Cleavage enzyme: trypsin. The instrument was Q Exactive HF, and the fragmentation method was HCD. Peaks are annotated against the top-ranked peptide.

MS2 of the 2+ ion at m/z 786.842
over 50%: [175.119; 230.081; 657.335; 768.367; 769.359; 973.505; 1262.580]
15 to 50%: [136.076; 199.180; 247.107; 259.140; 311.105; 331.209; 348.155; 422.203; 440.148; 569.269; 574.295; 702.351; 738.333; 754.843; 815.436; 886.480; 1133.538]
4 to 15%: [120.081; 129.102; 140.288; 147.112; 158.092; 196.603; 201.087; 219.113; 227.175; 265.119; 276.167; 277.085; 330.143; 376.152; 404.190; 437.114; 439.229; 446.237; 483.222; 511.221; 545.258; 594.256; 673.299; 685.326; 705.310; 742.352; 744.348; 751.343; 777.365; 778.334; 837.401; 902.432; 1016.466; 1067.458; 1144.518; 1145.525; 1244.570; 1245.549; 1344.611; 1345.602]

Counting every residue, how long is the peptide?
Residues: 13.

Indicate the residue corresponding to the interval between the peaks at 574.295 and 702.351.
That is a gap of 128.056, so it matches glutamine (Q) (residue mass 128.059).

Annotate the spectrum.
175.119	y1
331.209	y3
446.237	y4
574.295	y5
702.351	y6
815.436	y7
886.480	y8
973.505	y9
1133.538	y10
1262.580	y11
705.310	y12^2
311.105	b2
440.148	b3
158.092	y1-NH3
685.326	y6-NH3
1244.570	y11-H2O
1245.549	y11-NH3
247.107	b2-CH4SO
376.152	b3-CH4SO
754.843	parent-CH4SO^2
778.334	parent-NH3^2
277.085	int(M[Oxidation]E)
437.114	int(M[Oxidation]EC[Carbamidomethyl])
136.076	imm. Y

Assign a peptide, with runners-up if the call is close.
YM[Oxidation]EC[Carbamidomethyl]SALQQDGVR
How sure: very high, 99%
Competing matches: none found

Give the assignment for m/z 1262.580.
m/z 1262.580 represents y11, namely the last 11 residues (ECSALQQDGVR), charge 1+.

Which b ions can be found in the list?
b2 and b3.

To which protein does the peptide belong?
Rho-related GTP-binding protein RhoG (F2P81_007705, A0A6A4T653), residues 1107 to 1119; number of other genes with the same peptide: 2.

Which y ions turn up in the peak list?
y1, y3, y4, y5, y6, y7, y8, y9, y10, y11 and y12.